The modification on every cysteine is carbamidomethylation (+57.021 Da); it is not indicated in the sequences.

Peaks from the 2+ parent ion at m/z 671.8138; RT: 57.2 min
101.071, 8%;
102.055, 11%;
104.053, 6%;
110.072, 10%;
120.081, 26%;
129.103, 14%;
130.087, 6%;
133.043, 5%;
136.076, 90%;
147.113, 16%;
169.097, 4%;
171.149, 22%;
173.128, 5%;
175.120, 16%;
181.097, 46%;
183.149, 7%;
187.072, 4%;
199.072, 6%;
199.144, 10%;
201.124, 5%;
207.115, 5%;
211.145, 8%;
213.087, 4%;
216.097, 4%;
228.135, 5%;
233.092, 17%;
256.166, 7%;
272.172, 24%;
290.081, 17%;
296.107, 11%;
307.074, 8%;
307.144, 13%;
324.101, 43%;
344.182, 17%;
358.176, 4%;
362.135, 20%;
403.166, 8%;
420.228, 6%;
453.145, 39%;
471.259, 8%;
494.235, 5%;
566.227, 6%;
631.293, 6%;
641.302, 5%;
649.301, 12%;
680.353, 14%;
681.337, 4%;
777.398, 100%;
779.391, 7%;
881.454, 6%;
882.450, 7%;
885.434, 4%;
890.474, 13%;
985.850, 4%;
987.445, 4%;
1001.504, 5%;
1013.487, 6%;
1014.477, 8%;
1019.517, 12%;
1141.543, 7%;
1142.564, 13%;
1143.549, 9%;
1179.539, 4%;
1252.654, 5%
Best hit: YCELPPYLCK
Reliability: confident, 99%
Modified residues: only the fixed ones; Elemental formula: C61H91N13O17S2; Calculated mass: 1341.6097 Da; Error: +2.5 ppm; Protein: Lysophospholipase D GDPD1 (Gdpd1, Q9CRY7); Location: 106-115
Assignments: [(102.055, "Imm-E"), (129.103, "y1-H2O"), (130.087, "y1-NH3"), (133.043, "Imm-C(cam)"), (136.076, "Imm-Y"), (147.113, "y1"), (183.149, "internal-LP-CO"), (211.145, "internal-LP"), (290.081, "internal-CE"), (296.107, "a2"), (307.144, "y2"), (324.101, "b2"), (358.176, "internal-PPY"), (403.166, "internal-CEL"), (420.228, "y3"), (453.145, "b3"), (471.259, "internal-LPPY"), (566.227, "b4"), (631.293, "internal-PPYLC"), (777.398, "y6"), (890.474, "y7"), (1001.504, "y8-H2O"), (1019.517, "y8")]

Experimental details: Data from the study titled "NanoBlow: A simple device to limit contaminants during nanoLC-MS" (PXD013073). The sample originates from Mus musculus. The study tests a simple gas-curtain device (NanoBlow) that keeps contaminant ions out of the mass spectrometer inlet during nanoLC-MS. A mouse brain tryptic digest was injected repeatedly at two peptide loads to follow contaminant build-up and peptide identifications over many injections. Experimental condition: material: brain tryptic digest; dose: 100 ng peptide injected. Proteolysis was carried out with trypsin. The measurements used Q Exactive as the mass spectrometer and HCD for fragmentation.